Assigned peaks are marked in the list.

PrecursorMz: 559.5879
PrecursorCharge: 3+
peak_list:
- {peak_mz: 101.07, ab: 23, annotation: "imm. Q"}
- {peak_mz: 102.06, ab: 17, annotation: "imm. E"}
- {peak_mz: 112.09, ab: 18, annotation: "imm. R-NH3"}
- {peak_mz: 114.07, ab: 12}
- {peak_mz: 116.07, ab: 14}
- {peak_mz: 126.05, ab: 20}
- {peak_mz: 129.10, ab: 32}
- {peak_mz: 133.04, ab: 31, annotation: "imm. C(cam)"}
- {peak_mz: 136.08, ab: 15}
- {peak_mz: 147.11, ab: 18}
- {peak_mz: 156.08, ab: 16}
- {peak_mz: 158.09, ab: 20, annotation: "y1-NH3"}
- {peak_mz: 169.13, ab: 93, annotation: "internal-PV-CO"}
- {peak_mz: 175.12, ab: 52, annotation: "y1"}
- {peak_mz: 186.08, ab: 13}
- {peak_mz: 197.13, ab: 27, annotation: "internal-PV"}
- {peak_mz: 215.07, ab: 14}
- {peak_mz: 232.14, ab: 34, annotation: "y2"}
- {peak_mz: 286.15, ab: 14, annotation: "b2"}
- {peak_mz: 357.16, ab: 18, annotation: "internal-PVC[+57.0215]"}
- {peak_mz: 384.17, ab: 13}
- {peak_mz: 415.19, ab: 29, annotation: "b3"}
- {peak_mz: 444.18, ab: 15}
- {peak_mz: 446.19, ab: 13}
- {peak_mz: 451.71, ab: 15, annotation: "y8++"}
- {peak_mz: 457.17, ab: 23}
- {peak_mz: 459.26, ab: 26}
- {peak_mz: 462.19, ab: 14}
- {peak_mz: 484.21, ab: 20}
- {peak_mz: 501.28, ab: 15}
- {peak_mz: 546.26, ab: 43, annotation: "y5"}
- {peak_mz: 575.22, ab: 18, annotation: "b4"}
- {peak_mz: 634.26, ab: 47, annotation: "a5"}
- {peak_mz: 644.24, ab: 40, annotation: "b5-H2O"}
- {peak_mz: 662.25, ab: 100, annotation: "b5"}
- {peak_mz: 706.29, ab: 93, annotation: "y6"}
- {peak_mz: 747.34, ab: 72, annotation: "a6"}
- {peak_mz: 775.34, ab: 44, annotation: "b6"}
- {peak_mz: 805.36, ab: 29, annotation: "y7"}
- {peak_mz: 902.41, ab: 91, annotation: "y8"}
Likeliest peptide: REEC[+57.0215]SIPVC[+57.0215]GQEGR, very strong
PTMs: carbamidomethylation on C4 and carbamidomethylation on C9
Formula: C65H109N23O25S2
Monoisotopic mass: 1675.7406 Da
Precursor mass error: +0.7 ppm
Backbone bonds with an ion: 10 of 13
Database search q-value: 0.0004
Species: Rattus norvegicus
Order not fixed by the main ion series: R1-E2, G10-E12

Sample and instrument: Biological source: Rattus norvegicus. Sample details: method: nanoLC-MS/MS, data-dependent acquisition, label-free. Proteins were proteolysed with trypsin.